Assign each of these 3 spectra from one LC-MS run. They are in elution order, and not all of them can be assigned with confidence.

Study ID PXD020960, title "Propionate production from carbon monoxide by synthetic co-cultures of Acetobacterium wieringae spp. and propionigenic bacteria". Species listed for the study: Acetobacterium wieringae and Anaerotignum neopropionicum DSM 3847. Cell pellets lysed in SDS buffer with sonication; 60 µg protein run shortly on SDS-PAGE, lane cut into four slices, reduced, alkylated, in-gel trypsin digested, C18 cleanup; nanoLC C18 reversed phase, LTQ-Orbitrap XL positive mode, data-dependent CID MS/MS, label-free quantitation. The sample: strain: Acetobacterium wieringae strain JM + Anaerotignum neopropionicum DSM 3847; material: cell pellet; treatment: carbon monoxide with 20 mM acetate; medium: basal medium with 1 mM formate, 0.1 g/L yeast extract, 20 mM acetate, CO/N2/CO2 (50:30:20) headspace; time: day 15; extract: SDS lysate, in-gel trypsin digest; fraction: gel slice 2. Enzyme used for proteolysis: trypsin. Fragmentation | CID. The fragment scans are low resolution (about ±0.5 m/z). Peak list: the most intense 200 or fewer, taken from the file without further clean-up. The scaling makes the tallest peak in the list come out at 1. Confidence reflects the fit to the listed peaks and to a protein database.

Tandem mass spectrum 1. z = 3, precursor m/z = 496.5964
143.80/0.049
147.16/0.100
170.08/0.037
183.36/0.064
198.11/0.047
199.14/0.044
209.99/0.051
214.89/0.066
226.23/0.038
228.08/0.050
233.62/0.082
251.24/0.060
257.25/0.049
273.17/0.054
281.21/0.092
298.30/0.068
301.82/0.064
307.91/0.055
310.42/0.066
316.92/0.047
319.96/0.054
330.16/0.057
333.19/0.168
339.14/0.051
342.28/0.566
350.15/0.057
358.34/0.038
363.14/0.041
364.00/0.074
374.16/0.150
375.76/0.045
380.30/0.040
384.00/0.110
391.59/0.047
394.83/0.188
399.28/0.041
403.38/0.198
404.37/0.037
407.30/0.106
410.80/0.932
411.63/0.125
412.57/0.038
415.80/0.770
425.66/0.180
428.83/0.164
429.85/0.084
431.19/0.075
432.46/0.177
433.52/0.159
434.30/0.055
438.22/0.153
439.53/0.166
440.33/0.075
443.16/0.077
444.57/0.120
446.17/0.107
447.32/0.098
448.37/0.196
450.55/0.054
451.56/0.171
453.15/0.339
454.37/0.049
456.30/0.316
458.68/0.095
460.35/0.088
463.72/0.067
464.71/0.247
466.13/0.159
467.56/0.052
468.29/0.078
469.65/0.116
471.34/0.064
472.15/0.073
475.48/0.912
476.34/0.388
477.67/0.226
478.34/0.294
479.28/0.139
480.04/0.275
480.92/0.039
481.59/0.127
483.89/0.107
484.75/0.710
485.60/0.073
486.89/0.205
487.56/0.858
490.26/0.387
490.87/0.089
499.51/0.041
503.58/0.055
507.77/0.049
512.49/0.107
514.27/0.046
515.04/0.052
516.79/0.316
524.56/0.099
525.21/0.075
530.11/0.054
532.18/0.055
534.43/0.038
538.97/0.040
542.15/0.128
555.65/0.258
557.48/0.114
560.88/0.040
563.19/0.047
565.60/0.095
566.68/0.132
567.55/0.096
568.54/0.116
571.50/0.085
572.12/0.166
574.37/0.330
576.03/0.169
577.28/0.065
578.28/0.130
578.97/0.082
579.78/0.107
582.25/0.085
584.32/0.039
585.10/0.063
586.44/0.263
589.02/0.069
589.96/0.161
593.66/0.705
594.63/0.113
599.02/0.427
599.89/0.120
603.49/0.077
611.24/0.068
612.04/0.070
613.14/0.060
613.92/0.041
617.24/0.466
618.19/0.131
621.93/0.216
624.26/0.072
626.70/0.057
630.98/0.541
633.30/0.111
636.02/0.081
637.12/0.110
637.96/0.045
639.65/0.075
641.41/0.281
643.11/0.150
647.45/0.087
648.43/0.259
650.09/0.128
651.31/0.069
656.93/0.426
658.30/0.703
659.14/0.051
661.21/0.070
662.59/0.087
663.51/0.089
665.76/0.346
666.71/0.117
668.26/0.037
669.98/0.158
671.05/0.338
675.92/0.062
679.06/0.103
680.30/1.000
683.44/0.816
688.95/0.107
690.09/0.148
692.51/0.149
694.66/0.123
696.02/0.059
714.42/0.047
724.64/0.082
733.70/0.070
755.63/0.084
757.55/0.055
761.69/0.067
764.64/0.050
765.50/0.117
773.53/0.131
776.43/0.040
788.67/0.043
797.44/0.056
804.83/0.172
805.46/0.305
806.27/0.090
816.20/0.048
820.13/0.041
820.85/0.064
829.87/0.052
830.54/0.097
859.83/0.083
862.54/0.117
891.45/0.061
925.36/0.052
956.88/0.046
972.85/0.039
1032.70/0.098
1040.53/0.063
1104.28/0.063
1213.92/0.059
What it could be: {"KVLDSDM(+15.99)PPDVKK": "near certain"}
PTMs: oxidation on M7
Precursor mass error: -1.9 ppm
Order taken from the database: S5-D6, P9-D10, V11-K12
Fragment assignments: y1 (147.16) | y6++ (342.28) | y3 (374.16) | b7++ (403.38) | y7++ (415.80) | b4 (456.30) | p-H2O+++ (490.87) | y9++ (516.79) | y10++ (574.37) | y5 (586.44) | y11++ (630.98) | b6 (658.30) | b6 13C (659.14) | y12++ (680.30) | y6 (683.44) | b7 (805.46) | b7 13C (806.27) | y7 (830.54)

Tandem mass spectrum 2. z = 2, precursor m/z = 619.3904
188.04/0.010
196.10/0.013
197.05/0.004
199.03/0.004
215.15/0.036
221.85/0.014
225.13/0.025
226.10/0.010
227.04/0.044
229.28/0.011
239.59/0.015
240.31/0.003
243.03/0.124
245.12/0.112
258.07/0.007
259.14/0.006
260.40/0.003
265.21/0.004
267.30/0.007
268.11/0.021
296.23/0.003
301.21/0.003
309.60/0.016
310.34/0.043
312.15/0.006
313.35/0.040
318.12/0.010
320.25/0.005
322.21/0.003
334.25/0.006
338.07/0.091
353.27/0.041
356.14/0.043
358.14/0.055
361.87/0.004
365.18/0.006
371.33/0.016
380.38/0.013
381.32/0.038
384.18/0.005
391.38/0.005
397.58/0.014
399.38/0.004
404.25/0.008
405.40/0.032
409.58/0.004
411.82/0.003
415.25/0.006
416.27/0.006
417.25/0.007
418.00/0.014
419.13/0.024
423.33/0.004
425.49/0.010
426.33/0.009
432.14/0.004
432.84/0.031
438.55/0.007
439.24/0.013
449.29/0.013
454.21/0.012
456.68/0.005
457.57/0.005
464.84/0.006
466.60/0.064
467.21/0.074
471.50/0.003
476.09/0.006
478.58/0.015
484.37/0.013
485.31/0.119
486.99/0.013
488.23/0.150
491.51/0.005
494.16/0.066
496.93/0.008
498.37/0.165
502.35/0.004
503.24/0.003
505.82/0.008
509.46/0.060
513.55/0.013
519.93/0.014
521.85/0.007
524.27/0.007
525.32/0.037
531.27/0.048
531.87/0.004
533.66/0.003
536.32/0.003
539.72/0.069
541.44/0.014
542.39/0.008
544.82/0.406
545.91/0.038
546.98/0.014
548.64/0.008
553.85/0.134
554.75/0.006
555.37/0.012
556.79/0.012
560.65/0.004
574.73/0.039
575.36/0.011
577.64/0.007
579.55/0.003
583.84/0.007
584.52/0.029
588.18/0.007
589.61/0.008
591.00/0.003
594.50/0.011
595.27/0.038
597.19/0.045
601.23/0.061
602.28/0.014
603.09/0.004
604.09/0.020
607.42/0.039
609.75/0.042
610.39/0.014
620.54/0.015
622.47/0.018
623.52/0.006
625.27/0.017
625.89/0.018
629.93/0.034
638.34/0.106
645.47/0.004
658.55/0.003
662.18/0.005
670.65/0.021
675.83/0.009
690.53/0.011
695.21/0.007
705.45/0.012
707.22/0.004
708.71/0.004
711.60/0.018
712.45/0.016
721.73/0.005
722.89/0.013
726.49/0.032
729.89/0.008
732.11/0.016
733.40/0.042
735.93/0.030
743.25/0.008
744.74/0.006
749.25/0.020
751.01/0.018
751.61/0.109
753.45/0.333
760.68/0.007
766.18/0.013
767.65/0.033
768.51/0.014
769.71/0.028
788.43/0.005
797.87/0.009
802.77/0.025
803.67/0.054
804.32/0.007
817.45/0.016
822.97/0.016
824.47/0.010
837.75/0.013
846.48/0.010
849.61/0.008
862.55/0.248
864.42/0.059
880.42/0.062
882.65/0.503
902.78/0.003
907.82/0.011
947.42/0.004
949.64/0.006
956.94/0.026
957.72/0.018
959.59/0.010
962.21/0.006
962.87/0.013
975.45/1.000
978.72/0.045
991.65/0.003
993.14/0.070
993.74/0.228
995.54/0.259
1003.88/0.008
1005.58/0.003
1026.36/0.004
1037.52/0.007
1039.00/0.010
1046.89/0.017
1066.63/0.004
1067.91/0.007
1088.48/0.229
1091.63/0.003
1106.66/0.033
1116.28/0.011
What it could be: {"ELIEKPGLLLL": "near certain"}
PTMs: none
Precursor mass error: -2.5 ppm
Order taken from the database: E1-L2, K5-L8
Fragment assignments: a2 (215.15) | b2-H2O (225.13) | b2 (243.03) | y2 (245.12) | b3-H2O (338.07) | b3 (356.14) | y3 (358.14) | b4-H2O (467.21) | b4 (485.31) | b9-H2O++ (488.23) | y9++ (498.37) | b10-H2O++ (544.82) | b10++ (553.85) | b5-H2O (595.27) | y7 (753.45) | b8-H2O (862.55) | y8-H2O (864.42) | b8 (880.42) | y8 (882.65) | b9-H2O (975.45) | y9 (995.54) | b10-H2O (1088.48) | b10 (1106.66)

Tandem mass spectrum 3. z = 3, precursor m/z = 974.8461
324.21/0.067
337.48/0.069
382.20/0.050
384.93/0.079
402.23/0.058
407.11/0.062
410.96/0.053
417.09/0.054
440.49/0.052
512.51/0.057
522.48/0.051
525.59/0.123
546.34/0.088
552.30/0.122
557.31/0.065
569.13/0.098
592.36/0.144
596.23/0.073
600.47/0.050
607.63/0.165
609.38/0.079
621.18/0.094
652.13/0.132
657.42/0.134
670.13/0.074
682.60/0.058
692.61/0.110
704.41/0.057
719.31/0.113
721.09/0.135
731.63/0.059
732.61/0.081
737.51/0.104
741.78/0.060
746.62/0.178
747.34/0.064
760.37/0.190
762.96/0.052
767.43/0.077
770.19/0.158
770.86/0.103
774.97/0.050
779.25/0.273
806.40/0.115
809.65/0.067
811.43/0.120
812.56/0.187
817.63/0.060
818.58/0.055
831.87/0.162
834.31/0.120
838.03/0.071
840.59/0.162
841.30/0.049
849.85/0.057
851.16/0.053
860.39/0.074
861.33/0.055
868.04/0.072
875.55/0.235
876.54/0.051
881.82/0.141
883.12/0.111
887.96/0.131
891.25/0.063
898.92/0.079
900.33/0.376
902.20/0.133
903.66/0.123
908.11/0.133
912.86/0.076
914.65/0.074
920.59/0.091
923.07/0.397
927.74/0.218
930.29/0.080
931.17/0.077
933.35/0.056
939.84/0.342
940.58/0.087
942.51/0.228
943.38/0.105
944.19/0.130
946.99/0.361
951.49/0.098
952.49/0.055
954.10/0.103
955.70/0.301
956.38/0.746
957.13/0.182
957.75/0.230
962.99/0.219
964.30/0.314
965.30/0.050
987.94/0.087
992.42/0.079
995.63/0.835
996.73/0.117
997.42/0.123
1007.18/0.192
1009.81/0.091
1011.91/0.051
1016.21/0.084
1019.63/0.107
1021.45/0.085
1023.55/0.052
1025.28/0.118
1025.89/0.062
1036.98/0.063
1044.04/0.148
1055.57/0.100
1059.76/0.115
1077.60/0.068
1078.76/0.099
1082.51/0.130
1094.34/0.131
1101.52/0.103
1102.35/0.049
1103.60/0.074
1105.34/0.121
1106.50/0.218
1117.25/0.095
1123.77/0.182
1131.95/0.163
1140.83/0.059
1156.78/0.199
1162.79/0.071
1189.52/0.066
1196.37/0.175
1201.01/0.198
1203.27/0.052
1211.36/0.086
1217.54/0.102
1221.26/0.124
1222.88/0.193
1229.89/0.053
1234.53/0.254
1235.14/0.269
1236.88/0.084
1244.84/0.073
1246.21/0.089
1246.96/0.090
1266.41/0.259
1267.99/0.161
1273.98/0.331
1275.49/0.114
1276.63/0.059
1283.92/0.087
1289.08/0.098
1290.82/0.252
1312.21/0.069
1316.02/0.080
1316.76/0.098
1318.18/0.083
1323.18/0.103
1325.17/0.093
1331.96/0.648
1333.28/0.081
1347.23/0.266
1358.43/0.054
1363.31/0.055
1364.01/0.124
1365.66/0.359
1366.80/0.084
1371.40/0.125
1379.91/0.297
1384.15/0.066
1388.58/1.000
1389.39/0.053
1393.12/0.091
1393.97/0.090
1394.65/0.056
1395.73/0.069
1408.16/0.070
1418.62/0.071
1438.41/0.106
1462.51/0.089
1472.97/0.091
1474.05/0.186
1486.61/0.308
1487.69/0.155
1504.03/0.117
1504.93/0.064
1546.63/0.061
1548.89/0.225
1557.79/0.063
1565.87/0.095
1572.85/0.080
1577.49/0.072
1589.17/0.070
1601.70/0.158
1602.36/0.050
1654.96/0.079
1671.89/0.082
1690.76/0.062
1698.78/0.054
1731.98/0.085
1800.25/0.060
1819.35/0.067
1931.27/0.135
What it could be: {"NNILSQAAQSM(+15.99)LAQANQQPQGVLQLLQ": "toss-up"}
Fragment assignments: b15++ (779.25) | b17++ (900.33) | b9 (940.58) | b18-H2O++ (955.70) | b18++ (964.30) | y9 (995.63) | y9 13C (996.73) | y10-NH3 (1106.50) | y10 (1123.77) | b24++ (1275.49) | b25++ (1331.96) | y12 (1365.66) | y12 13C (1366.80) | b26++ (1388.58) | b14 (1486.61) | b14 13C (1487.69) | b15 (1557.79) | b16 (1671.89)